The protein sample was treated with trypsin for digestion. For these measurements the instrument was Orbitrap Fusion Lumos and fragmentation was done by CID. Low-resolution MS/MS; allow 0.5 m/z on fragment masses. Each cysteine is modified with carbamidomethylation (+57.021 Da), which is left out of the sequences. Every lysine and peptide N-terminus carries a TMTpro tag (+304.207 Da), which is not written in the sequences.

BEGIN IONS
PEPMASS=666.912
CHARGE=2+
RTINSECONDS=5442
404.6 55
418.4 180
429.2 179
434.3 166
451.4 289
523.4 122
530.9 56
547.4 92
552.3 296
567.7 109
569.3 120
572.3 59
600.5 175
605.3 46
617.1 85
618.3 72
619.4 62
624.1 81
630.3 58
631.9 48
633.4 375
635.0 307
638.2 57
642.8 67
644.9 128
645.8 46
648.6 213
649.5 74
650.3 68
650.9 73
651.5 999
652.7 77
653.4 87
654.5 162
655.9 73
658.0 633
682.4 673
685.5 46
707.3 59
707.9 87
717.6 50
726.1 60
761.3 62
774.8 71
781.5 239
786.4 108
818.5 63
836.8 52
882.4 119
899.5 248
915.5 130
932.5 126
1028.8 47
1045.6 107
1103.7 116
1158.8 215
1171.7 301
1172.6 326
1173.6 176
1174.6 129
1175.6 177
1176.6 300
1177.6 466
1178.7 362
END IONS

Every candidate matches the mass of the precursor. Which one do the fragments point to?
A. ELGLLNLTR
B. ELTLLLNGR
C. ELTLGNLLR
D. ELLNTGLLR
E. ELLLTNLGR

ELTLGNLLR, option C.

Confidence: very strong, 99%
Peak identities: 658.0: p-18^2, 899.5: y8, 1158.8: b8, 648.6: b3, 434.3: b1, 915.5: b6-17, 932.5: b6, 786.4: y7, 1045.6: b7, 547.4: b2, 649.5: b3+i, 818.5: b5, 572.3: y5, 630.3: b3-18, 1028.8: b7-17, 685.5: y6